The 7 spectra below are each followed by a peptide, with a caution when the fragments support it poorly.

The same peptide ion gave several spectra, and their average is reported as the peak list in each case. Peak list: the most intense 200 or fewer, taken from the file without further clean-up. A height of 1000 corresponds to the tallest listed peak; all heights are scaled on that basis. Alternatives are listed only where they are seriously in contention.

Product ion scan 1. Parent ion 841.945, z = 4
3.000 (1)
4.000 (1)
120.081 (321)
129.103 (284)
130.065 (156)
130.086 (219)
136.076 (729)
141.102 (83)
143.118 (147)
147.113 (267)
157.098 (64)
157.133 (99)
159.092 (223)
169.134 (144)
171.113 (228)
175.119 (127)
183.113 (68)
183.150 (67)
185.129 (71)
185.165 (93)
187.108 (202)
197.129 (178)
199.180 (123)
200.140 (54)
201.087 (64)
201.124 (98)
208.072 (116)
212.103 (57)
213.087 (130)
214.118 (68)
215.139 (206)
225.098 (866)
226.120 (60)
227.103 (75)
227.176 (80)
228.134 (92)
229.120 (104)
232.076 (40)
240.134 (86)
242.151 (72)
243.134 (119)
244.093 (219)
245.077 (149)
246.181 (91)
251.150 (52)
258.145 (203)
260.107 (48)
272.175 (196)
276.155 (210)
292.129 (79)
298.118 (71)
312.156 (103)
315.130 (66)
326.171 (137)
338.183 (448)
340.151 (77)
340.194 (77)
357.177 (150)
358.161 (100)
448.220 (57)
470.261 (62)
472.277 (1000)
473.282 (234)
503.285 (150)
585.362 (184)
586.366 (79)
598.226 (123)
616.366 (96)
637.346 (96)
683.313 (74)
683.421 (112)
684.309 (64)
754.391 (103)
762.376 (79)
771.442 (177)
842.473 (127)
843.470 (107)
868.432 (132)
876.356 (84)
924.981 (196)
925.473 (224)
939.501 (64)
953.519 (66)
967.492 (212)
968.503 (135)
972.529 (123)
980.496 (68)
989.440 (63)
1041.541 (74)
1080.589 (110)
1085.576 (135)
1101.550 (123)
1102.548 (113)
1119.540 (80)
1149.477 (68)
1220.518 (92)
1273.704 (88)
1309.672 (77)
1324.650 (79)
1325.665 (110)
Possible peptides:
1. SHIWLLVNDDQRLEQMISQIDKLEDVVK (possible, 60%)
Fragment matches: y1-18 (129.103), y1-17 (130.086), y1 (147.113), imm. W (159.092), b2 (225.098), y2 (246.181), b3 (338.183), b5 (637.346), y11 (1273.704)

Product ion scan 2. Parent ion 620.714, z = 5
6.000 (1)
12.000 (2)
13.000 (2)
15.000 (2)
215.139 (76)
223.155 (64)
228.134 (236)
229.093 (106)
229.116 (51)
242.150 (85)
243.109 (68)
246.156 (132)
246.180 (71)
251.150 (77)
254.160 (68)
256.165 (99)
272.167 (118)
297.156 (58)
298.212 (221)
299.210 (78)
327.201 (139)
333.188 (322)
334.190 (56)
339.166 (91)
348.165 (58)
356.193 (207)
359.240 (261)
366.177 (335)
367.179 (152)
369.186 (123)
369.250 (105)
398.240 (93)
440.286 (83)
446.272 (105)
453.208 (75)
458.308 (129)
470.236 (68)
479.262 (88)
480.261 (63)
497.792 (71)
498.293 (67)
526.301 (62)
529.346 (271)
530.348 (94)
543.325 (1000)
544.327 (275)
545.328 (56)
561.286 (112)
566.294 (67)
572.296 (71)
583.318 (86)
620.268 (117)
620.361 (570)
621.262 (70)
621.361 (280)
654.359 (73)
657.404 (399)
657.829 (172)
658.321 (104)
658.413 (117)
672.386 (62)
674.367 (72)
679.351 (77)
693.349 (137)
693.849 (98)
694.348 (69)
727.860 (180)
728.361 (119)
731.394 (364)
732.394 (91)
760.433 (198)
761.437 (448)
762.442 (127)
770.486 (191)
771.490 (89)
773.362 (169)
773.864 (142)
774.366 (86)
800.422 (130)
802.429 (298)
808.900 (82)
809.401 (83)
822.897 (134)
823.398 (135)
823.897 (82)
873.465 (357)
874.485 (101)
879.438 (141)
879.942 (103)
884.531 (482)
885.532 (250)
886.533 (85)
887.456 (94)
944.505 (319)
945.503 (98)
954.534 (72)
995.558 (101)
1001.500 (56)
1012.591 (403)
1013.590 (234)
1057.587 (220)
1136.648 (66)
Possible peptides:
1. RPDGSVIRFDGNAC[Carbamidomethyl]VLLNNNSEQPIGTR (confident, 99%)
Modifications: carbamidomethylation on C14; Share of listed intensity explained: 29%; Protein match: Large ribosomal subunit protein uL14 (rplN, P0ADY3); Organism: Escherichia coli
Fragment matches: int GNA (243.109), b2 (254.160), y5^2 (272.167), y3 (333.188), y3 13C (334.190), b3 (369.186), int VLLN (440.286), y4 (446.272), y5-17 (526.301), y5 (543.325), y5 13C (544.327), y5 13C2 (545.328), b10^2 (572.296), y6-17 (654.359), b12^2 (657.829), b12^2 13C (658.321), b13^2 (693.349), b13^2 13C (693.849), b13^2 13C2 (694.348), b14^2 (773.362), b14^2 13C (773.864), b14^2 13C2 (774.366), y7 (800.422), b15^2 (822.897), b15^2 13C (823.398), b15^2 13C2 (823.897), b16^2 (879.438), b16^2 13C (879.942), y8 (887.456), y9 (1001.500)

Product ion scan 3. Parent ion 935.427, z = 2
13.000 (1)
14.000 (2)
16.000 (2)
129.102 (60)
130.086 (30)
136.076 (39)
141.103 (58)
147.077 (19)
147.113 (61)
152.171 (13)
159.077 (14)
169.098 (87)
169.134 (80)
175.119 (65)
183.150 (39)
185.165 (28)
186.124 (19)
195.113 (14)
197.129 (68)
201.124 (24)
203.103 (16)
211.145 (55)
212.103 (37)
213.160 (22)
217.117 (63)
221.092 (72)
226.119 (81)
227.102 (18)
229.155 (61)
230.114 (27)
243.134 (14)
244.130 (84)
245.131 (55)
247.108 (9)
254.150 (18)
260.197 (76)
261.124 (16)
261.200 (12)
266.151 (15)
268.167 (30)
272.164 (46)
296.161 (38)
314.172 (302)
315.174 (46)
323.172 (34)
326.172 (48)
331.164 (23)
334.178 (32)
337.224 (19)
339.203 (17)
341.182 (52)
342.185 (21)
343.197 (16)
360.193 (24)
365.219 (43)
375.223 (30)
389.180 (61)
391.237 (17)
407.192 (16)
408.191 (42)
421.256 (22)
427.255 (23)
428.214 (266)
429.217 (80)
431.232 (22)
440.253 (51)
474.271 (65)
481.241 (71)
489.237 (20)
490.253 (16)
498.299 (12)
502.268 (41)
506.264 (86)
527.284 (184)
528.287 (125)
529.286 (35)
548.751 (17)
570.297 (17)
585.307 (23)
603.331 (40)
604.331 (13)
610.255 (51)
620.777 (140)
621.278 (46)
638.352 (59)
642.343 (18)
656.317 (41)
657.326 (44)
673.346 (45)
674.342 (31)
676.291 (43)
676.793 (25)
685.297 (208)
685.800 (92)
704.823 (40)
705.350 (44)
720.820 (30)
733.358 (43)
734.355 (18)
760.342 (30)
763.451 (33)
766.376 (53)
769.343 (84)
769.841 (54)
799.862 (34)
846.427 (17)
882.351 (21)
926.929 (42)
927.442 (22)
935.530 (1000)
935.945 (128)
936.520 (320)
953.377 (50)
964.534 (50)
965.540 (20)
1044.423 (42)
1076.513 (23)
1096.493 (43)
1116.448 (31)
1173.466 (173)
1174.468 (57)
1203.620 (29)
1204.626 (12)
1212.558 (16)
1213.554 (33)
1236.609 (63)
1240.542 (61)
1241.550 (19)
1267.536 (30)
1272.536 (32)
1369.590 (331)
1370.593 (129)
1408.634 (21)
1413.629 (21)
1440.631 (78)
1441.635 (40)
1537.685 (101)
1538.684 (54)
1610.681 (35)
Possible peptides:
1. SAIANAEHN[Deamidated]DGADIDDLK (probable, 90%)
Modifications: deamidation on N9; Share of listed intensity explained: 10%; Protein match: Large ribosomal subunit protein uL22 (rplV, P61175); Organism: Escherichia coli
Fragment matches: y1-18 (129.102), y1-17 (130.086), y1 (147.113), b2 (159.077), b3-18 (254.150), y2 (260.197), y2 13C (261.200), b3 (272.164), b4 (343.197), y3 (375.223), y9^2 (481.241), y4 (490.253), y5 (603.331), y5 13C (604.331), b7 (657.326), y15^2 (799.862), y8 (846.427), p-17^2 (926.929), p-17^2 13C (927.442), y10 (1076.513), y11 (1213.554), b13 (1267.536), y13 (1413.629), b16 (1610.681)

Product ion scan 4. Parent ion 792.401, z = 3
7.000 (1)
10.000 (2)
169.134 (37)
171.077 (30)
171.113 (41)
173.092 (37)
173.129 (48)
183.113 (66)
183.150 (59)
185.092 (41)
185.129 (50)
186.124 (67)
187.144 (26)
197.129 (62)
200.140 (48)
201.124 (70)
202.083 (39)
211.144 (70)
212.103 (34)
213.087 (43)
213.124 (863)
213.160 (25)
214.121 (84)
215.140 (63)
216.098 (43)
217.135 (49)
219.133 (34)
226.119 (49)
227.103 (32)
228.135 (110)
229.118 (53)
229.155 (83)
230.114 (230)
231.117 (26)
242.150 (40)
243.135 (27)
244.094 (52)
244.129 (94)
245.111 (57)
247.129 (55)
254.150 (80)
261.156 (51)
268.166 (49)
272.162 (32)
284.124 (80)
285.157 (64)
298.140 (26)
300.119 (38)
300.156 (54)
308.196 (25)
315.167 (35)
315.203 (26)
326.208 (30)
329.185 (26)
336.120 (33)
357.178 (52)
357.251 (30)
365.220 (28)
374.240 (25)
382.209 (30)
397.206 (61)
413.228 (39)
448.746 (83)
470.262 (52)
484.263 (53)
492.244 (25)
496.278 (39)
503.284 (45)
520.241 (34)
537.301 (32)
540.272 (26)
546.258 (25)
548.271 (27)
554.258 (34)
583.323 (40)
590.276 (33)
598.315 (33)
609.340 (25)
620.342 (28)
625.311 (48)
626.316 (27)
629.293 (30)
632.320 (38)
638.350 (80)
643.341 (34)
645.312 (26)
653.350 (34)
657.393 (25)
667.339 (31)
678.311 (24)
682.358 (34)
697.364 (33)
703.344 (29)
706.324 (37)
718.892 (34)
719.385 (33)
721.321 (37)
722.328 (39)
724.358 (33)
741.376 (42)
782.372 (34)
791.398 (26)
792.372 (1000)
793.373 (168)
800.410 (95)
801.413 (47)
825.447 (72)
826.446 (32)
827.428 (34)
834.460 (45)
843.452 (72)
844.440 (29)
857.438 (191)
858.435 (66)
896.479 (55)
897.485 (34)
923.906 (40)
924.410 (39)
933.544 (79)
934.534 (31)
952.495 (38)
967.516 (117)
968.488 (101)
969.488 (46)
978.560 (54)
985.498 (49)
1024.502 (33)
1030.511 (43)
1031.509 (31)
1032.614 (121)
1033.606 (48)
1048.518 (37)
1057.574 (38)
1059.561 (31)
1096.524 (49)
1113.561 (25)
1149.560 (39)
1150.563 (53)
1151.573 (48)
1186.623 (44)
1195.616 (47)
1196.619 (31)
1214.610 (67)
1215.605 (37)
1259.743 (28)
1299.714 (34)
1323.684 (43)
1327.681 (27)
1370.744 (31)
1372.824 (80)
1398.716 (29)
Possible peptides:
1. SAALGYDLWALTQQGPAEELNK (probable, 90%)
Modifications: none; Share of listed intensity explained: 18%; Protein match: Malonyl CoA-acyl carrier protein transacylase (fabD, P0AAI9); Organism: Escherichia coli
Fragment matches: b3-18 (212.103), int GPA (226.119), b3 (230.114), b3 13C (231.117), int ALG (242.150), y2-17 (244.129), y2 (261.156), int PAE (298.140), int GYD (336.120), int ELN (357.178), y3 (374.240), b5-18 (382.209), y4 (503.284), int PAEEL (540.272), y10-18^2 (548.271), y5 (632.320), b7 (678.311), y7 (800.410), y7 13C (801.413), y8 (857.438), y8 13C (858.435), y9 (985.498), b10-18 (1030.511), b10-18 13C (1031.509), b10 (1048.518), y10-17 (1096.524), y10 (1113.561), y11 (1214.610), y11 13C (1215.605), y12 (1327.681), y13 (1398.716)

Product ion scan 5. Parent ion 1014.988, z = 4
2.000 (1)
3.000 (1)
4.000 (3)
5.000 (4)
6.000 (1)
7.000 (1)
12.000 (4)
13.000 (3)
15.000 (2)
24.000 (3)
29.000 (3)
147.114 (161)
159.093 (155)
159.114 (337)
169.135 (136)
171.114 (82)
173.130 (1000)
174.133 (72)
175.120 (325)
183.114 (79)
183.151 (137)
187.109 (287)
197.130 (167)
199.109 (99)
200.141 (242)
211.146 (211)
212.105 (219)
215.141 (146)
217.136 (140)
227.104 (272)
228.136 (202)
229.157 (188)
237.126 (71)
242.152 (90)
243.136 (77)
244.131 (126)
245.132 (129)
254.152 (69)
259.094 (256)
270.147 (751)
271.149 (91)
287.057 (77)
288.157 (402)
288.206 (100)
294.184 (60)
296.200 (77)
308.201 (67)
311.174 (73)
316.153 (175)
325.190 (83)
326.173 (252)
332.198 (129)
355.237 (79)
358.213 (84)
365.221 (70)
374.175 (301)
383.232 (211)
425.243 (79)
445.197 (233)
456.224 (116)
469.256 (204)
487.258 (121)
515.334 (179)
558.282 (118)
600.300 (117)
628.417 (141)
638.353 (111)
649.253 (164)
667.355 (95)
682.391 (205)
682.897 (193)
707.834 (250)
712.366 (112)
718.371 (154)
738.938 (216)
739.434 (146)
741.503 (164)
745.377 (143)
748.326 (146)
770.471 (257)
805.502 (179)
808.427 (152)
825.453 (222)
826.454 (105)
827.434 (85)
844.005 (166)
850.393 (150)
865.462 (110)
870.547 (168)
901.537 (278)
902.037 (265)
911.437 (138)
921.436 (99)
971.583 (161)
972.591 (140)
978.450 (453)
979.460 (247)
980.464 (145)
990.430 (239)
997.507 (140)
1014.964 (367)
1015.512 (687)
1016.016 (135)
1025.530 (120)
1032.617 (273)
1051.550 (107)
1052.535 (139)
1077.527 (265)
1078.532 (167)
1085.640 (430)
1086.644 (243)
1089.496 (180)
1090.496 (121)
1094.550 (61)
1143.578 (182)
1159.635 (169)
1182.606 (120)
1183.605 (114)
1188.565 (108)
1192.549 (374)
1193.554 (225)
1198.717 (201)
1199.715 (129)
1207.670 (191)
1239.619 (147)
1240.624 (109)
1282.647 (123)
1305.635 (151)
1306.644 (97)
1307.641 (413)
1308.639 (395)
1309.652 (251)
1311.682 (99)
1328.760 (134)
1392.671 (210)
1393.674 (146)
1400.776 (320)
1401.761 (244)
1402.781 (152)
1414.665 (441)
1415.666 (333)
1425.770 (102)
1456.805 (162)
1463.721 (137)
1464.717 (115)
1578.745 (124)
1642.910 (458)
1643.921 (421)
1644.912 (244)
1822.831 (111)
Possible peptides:
1. SISIPDQDRLWLSAGLTYAFN[Deamidated]EDASIDVGASYMHGQK (probable, 90%)
Modifications: deamidation on N21; Share of listed intensity explained: 28%
Fragment matches: y1 (147.114), imm. W (159.093), a2 (173.130), a2 13C (174.133), b2-18 (183.114), int VGA (228.136), int AGL (242.152), b3-18 (270.147), b3-18 13C (271.149), b3 (288.157), int SID (316.153), int IPD (326.173), y3 (332.198), b4-18 (383.232), y4 (469.256), y5 (600.300), y7 (850.393), y8 (921.436), y9 (978.450), y9 13C (979.460), y9 13C2 (980.464), y10 (1077.527), y10 13C (1078.532), y11 (1192.549), y11 13C (1193.554), y12 (1305.635), y12 13C (1306.644), b11 (1311.682), y13 (1392.671), y13 13C (1393.674), y14 (1463.721), y14 13C (1464.717), y15 (1578.745), y17 (1822.831)

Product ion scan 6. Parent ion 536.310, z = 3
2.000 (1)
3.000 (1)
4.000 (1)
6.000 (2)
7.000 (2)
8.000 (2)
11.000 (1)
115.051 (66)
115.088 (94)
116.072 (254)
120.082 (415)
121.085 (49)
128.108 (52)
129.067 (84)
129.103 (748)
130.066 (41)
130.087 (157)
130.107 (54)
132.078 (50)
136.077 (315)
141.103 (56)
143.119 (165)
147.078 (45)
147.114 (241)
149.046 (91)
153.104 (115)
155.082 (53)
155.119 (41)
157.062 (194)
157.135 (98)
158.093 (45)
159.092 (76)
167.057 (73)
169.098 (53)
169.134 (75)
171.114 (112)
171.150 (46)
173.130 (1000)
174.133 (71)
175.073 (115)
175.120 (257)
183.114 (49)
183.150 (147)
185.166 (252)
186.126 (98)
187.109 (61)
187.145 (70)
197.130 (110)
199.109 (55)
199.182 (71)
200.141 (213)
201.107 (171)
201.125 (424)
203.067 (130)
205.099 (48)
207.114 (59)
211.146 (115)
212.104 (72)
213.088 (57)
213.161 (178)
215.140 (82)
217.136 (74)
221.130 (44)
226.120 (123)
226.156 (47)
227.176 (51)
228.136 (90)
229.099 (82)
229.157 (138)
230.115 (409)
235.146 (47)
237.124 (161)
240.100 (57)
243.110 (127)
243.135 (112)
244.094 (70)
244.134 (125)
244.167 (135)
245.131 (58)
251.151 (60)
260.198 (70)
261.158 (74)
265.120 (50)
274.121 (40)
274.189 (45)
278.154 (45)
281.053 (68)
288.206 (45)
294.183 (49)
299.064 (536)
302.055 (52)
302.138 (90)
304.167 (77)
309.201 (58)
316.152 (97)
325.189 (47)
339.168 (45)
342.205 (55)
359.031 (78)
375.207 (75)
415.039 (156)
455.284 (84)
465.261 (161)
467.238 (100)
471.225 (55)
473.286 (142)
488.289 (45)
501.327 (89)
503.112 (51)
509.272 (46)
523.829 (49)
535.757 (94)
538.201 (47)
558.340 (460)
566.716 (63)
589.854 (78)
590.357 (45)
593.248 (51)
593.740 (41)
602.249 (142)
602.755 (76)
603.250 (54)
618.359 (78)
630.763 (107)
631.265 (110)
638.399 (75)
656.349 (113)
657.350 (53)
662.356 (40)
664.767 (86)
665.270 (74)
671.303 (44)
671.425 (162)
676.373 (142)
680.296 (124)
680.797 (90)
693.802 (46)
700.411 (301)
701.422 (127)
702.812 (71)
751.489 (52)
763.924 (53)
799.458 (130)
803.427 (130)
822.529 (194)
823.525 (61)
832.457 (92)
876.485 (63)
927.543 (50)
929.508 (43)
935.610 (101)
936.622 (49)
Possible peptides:
1. SLDIN[Deamidated]QIALHQLIK (confident, 99%)
Modifications: deamidation on N5; Share of listed intensity explained: 22%; Protein match: Nucleoid-associated protein YejK (yejK, P33920); Organism: Escherichia coli
Fragment matches: y1-18 (129.103), y1-17 (130.087), y1-18 13C (130.107), y1 (147.114), a2 (173.130), a2 13C (174.133), b2-18 (183.114), y3^2 (187.145), b2 (201.125), y2 (260.198), b3 (316.152), y9-17^2 (523.829), y10^2 (589.854), y10^2 13C (590.357), y5 (638.399), y6 (751.489), y7 (822.529), y7 13C (823.525), y8 (935.610), y8 13C (936.622)

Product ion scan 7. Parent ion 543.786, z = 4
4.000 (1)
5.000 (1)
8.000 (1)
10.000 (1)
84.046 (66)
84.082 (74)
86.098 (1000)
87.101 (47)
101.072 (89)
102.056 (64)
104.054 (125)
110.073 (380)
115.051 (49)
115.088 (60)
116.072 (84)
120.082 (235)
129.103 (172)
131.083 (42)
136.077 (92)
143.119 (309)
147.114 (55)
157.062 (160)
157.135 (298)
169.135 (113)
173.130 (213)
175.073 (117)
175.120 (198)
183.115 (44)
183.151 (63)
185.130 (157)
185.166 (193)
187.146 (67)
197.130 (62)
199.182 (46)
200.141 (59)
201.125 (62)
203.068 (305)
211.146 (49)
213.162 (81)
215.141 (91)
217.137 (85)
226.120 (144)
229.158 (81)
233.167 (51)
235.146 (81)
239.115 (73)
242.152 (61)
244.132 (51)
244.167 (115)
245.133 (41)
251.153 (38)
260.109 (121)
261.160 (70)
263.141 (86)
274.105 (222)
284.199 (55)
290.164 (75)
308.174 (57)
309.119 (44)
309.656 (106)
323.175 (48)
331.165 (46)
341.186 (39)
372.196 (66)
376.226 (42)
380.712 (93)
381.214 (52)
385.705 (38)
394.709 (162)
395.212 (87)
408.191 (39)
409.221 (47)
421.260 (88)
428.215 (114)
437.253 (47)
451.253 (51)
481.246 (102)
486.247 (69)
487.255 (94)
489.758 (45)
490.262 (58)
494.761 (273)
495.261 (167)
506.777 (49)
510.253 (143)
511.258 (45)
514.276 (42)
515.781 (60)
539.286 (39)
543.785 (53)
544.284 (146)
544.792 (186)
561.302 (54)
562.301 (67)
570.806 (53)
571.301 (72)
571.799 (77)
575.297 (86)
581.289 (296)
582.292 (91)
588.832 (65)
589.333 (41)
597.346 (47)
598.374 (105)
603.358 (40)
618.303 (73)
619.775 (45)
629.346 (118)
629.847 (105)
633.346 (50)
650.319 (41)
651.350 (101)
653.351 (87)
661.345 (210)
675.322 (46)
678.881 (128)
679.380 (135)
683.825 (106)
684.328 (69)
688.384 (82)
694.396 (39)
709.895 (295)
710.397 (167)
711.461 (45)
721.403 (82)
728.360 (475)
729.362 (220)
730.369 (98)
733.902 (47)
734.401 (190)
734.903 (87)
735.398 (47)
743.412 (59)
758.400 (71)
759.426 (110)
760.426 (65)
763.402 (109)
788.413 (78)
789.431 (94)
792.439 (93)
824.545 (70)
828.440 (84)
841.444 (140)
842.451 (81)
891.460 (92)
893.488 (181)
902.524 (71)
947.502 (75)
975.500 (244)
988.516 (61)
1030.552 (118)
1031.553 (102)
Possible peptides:
1. SDALGLMQVVQHTAGKDVFR (confident, 99%)
Modifications: none; Share of listed intensity explained: 31%; Protein match: Membrane-bound lytic murein transglycosylase C (mltC, P0C066); Organism: Escherichia coli
Fragment matches: imm. Q-17 (84.046), imm. K-17 (84.082), imm. L/I (86.098), imm. L/I 13C (87.101), imm. Q (101.072), imm. M (104.054), imm. H (110.073), imm. F (120.082), a2 (175.073), y1 (175.120), b2 (203.068), int ALG (242.152), b3 (274.105), int LGL (284.199), int AGKD (372.196), y3 (421.260), y9-18^2 (506.777), y9^2 (515.781), y14^3 (539.286), p^4 (543.785), y10-18^2 (570.806), y10-17^2 (571.301), y10-17^2 13C (571.799), y11^2 (629.346), y11^2 13C (629.847), y12^2 (678.881), y12^2 13C (679.380), y6 (721.403), y13-18^2 (733.902), y13-17^2 (734.401), y13-17^2 13C (734.903), y13-17^2 13C2 (735.398), y7 (792.439), y8 (893.488), y9 (1030.552), y9 13C (1031.553)

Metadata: Species sampled: Escherichia coli. Fragmentation by HCD.